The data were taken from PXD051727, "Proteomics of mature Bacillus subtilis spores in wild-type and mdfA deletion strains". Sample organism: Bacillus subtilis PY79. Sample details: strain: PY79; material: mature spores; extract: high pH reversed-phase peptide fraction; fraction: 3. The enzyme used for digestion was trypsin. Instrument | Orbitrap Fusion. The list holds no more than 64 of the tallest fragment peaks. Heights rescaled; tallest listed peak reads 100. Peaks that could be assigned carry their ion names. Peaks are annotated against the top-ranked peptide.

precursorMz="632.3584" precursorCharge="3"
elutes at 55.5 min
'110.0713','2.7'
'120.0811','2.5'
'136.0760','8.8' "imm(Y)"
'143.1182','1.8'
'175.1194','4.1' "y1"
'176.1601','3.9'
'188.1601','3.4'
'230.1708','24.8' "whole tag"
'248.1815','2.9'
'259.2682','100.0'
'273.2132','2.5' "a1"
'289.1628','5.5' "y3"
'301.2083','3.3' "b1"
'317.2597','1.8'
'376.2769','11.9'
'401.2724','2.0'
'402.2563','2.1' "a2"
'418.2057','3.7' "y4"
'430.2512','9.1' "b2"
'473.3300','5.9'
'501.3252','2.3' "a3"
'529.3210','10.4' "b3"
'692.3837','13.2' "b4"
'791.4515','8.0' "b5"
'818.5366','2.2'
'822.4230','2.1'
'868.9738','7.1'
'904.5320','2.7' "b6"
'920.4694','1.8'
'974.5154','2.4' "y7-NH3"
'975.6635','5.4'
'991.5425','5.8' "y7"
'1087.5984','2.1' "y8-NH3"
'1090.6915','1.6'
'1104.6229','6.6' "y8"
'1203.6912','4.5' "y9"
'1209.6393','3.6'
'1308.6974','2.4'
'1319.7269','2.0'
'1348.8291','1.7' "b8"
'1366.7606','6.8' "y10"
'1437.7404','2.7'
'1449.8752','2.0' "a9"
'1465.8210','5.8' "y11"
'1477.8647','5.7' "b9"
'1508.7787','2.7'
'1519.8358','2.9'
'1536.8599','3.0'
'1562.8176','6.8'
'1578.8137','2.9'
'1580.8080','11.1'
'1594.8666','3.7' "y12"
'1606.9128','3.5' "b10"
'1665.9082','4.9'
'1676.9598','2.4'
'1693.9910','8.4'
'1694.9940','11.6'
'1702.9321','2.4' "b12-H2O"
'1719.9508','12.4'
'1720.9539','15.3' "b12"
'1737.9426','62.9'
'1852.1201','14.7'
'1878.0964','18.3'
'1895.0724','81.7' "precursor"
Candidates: {"[+229.1629]-AEVYVLSK[+229.1629]EEGGR": "secure, 99%"}
PTMs: a TMT 6/10/11-plex tag on the N-terminus and a TMT 6/10/11-plex tag on K8
Elemental formula: C78[13C]8H141N19[15N]2O26
Precursor error: -1.7 ppm
Share of listed intensity explained: 43%
Cleavages seen: 10 of 12
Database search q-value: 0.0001
Measured neutral mass: 1894.053 Da
Stretches of unproven order: S7-K8